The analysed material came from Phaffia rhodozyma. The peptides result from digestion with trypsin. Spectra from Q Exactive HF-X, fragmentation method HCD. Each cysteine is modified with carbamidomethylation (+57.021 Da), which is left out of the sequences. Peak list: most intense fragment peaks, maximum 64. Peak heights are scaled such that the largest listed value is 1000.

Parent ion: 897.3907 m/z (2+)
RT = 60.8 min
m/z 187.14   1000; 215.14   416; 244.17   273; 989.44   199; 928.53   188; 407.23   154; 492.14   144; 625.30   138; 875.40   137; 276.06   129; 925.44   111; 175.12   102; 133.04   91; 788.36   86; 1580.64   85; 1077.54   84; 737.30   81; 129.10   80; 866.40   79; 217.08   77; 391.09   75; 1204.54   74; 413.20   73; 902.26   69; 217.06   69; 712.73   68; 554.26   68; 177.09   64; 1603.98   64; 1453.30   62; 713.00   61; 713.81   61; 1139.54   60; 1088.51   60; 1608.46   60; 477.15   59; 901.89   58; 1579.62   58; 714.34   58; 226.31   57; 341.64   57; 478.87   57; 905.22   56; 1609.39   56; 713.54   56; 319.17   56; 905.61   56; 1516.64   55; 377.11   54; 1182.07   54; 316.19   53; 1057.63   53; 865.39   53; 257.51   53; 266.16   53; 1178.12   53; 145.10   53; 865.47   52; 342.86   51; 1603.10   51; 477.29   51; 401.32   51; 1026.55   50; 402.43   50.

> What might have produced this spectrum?
TITDCDVNSYAM(ox)YPK (0.99)

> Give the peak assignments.
129.10 y1-H2O | 133.04 Imm-C(cam) | 187.14 a2 | 215.14 b2 | 217.08 TD internal | 244.17 y2 | 276.06 DC internal | 316.19 b3 | 377.11 TDC internal | 391.09 DCD internal | 407.23 y3 | 413.20 b4-H2O | 492.14 TDCD internal | 554.26 y4 | 625.30 y5 | 788.36 y6 | 865.39 parent-CH4SO^2+ | 875.40 y7 | 925.44 y8-CH4SO | 989.44 y8 | 1088.51 y9 | 1139.54 y10-CH4SO